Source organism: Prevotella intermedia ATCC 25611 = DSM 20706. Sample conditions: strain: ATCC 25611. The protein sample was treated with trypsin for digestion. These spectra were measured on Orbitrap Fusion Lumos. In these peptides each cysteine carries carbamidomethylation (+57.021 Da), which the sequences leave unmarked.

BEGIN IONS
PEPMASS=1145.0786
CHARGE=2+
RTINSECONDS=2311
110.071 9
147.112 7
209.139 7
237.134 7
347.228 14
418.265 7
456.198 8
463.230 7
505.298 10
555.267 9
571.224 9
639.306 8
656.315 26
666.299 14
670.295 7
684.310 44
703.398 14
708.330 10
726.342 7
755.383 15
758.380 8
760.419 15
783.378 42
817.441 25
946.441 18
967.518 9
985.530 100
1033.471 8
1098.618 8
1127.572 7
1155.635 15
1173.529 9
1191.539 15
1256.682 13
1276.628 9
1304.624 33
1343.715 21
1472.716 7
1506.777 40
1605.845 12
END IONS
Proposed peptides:
1. IDAGW[Trp->Kynurenin]HVYSTGLPAGGPTSASIK	80%
2. another sequence or form	20%
Observed mass: 2288.143 Da
Fragment ions:
147.11,y1+
347.23,y3+
418.27,y4+
505.30,y5+
703.40,y7+
760.42,y8+
817.44,y9+
985.53,y11+
1098.62,y12+
1155.64,y13+
1256.68,y14+
1343.72,y15+
1506.78,y16+
1605.85,y17+
684.31,b6+
783.38,b7+
946.44,b8+
1033.47,b9+
1191.54,b11+
1304.62,b12+
1472.72,b14+
967.52,y11-H2O+
666.30,b6-H2O+
1173.53,b11-H2O+
656.32,a6+
755.38,a7+
1276.63,a12+
209.14,int. HV-CO
237.13,int. HV
456.20,int. AGW[Trp->Kynurenin]H
110.07,Imm-H